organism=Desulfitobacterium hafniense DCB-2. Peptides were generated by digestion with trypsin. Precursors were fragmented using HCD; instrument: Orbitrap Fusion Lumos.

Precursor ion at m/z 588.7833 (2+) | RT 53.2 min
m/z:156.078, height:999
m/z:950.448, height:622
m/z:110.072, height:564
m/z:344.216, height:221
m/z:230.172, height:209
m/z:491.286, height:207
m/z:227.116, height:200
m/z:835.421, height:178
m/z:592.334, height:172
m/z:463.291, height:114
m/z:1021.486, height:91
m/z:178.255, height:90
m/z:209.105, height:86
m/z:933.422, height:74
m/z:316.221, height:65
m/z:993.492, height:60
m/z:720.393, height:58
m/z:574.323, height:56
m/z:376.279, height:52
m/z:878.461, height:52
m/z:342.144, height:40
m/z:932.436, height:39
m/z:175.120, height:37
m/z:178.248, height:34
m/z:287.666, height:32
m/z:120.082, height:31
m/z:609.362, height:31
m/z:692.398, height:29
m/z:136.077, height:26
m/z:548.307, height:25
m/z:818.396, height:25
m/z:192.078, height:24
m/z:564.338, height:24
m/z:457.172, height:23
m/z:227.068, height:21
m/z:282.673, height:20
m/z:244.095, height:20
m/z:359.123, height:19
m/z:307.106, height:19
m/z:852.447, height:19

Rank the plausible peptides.
[TMT6plex]-NFTQDDAH - almost certain

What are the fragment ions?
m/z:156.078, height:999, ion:y1
m/z:950.448, height:622, ion:b6
m/z:110.072, height:564, ion:H immonium
m/z:344.216, height:221, ion:b1
m/z:230.172, height:209, ion:cleaved tag
m/z:491.286, height:207, ion:b2
m/z:227.116, height:200, ion:y2
m/z:835.421, height:178, ion:b5
m/z:592.334, height:172, ion:b3
m/z:463.291, height:114, ion:a2
m/z:1021.486, height:91, ion:b7
m/z:178.255, height:90, ion:?
m/z:209.105, height:86, ion:y2-H2O
m/z:933.422, height:74, ion:b6-NH3
m/z:316.221, height:65, ion:a1
m/z:993.492, height:60, ion:a7
m/z:720.393, height:58, ion:b4
m/z:574.323, height:56, ion:b3-H2O
m/z:376.279, height:52, ion:?
m/z:878.461, height:52, ion:?
m/z:342.144, height:40, ion:y3
m/z:932.436, height:39, ion:b6-H2O
m/z:175.120, height:37, ion:?
m/z:178.248, height:34, ion:?
m/z:287.666, height:32, ion:?
m/z:120.082, height:31, ion:F immonium
m/z:609.362, height:31, ion:?
m/z:692.398, height:29, ion:a4
m/z:136.077, height:26, ion:?
m/z:548.307, height:25, ion:?
m/z:818.396, height:25, ion:b5-NH3
m/z:192.078, height:24, ion:?
m/z:564.338, height:24, ion:a3
m/z:457.172, height:23, ion:y4
m/z:227.068, height:21, ion:?
m/z:282.673, height:20, ion:?
m/z:244.095, height:20, ion:int QD
m/z:359.123, height:19, ion:int QDD
m/z:307.106, height:19, ion:?
m/z:852.447, height:19, ion:?

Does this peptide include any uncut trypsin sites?
Count: 0.

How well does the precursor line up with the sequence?
A theoretical m/z of 588.7778 puts the error at +9.4 ppm.

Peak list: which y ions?
y1, y2, y3 and y4.